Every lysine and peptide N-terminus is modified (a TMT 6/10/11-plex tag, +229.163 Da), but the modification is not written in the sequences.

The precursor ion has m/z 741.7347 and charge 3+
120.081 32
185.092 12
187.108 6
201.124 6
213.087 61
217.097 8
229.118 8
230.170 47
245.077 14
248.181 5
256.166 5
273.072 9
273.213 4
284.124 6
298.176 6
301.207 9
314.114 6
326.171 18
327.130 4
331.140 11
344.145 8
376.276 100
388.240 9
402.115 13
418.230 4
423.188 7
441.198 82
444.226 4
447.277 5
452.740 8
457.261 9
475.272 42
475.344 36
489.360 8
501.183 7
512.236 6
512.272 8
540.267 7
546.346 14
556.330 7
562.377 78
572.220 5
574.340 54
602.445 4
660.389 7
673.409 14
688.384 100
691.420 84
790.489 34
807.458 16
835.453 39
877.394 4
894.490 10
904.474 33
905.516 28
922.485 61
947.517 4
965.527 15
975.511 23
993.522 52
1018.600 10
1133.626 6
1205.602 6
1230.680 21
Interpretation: ASSVNFSAPDLDVESVK (99%)
Molecular formula: C92[13C]8H161N21[15N]2O33
Mass error: -0.6 ppm
Matched intensity: 89%
Cleavages seen: 16 of 16
Protein: ADP-ribosylation factor GTPase activating protein 3, isoform H (ArfGAP3, A8JNX0)
Residues: 506-522
Order taken from the database: none
Assignments:
120.081 32 immonium F
185.092 12 int. PD-CO
187.108 6 int. SV
201.124 6 int. DL-CO
213.087 61 int. PD
217.097 8 none
229.118 8 int. DL
230.170 47 intact tag
245.077 14 none
248.181 5 none
256.166 5 none
273.072 9 none
273.213 4 a1
284.124 6 int. APD
298.176 6 none
301.207 9 b1
314.114 6 none
326.171 18 int. PDL
327.130 4 none
331.140 11 none
344.145 8 int. DLD
376.276 100 y1
388.240 9 b2
402.115 13 none
418.230 4 none
423.188 7 none
441.198 82 int. PDLD
444.226 4 none
447.277 5 a3
452.740 8 none
457.261 9 b3-H2O
475.272 42 b3
475.344 36 y2
489.360 8 none
501.183 7 none
512.236 6 none
512.272 8 none
540.267 7 int. PDLDV
546.346 14 a4
556.330 7 b4-H2O
562.377 78 y3
572.220 5 none
574.340 54 b4
602.445 4 none
660.389 7 a5
673.409 14 y4-H2O
688.384 100 b5
691.420 84 y4
790.489 34 y5
807.458 16 a6
835.453 39 b6
877.394 4 none
894.490 10 a7
904.474 33 b7-H2O
905.516 28 y6
922.485 61 b7
947.517 4 none
965.527 15 a8
975.511 23 b8-H2O
993.522 52 b8
1018.600 10 y7
1133.626 6 y8
1205.602 6 b10
1230.680 21 y9

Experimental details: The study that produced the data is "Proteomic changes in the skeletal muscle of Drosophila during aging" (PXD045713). The sample derives from Drosophila melanogaster. Recorded for this sample: run type: fraction series; strain: w1118; material: thorax (skeletal muscle), male; mixed conditions: age 1 week and 8 weeks; fraction: 15. The digestion used trypsin. Setup: Orbitrap Fusion, HCD.